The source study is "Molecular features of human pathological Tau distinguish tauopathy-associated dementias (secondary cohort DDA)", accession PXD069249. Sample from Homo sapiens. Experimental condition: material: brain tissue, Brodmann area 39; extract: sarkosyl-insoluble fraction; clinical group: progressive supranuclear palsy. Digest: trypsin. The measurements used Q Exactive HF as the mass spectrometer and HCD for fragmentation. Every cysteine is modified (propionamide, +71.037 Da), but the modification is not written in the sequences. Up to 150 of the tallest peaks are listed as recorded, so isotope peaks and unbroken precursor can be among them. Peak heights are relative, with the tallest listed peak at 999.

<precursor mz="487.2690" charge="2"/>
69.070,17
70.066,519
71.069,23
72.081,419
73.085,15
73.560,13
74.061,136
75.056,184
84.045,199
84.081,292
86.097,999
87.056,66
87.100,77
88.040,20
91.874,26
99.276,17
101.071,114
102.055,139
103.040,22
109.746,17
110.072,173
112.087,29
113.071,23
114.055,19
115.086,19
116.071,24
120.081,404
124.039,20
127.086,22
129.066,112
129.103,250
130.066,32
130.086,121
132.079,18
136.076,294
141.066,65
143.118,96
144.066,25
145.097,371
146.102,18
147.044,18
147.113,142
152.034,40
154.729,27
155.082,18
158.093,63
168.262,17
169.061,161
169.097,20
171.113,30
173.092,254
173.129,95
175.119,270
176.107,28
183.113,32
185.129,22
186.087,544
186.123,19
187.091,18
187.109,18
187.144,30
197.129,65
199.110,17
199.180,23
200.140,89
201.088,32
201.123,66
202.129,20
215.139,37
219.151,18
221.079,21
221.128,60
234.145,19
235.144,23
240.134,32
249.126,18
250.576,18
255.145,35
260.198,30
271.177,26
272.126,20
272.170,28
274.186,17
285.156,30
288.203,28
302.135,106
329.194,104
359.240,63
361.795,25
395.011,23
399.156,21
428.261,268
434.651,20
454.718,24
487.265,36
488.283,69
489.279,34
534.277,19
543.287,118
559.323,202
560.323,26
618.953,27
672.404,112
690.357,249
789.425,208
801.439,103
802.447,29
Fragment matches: y1+ = 175.119 | y2+ = 288.203 | y3+ = 359.240 | y5+ = 559.323 | y6+ = 672.404 | b2+ = 173.092 | b3+ = 302.135 | y1-NH3+ = 158.093 | y2-NH3+ = 271.177 | b2-H2O+ = 155.082 | a1+ = 74.061 | a2+ = 145.097 | AEA internal = 272.126 | imm E-H2O = 84.045 | imm L/I = 86.097 | imm E = 102.055 | imm R-NH3 = 112.087 | imm L/I M+1 = 87.100 | a2+ M+1 = 146.102 | y5+ M+1 = 560.323
Best candidate: TAELAEALR
P(correct): 0.75
Alternatives: anything else [0.25]
Measured neutral mass: 972.523 Da